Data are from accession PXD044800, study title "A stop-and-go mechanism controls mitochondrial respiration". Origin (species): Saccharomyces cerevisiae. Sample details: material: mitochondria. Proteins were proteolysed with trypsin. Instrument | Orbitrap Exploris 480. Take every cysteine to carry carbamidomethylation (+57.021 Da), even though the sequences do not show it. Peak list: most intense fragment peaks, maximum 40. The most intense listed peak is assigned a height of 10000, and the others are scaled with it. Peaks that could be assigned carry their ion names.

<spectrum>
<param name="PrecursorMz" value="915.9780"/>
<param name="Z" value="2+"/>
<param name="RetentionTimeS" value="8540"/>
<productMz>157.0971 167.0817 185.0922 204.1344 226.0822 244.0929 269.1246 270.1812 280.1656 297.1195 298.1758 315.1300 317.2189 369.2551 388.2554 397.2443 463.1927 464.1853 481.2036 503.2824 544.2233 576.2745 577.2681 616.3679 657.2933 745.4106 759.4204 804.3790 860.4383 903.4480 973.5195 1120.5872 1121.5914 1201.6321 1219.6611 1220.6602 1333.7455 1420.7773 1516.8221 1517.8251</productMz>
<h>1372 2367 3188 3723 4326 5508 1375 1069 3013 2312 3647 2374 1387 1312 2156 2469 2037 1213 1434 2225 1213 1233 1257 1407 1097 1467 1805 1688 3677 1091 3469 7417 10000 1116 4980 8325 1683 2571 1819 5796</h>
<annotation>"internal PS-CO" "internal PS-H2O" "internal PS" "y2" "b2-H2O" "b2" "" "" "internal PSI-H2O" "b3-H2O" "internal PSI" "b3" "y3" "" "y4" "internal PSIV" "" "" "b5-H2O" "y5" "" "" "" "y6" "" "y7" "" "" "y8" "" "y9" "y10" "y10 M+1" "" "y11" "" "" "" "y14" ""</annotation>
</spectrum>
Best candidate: ENAPSIVFIDEIDAIGK
Confidence: 0.99
Other candidates: n/a
Matched intensity: 68%; Cleavages seen: 12 of 16; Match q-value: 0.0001; Protein's organism: Saccharomyces cerevisiae; Observed mass: 1829.941 Da; Residues the ladder does not order: E1-N2, P4-I6, G16-K17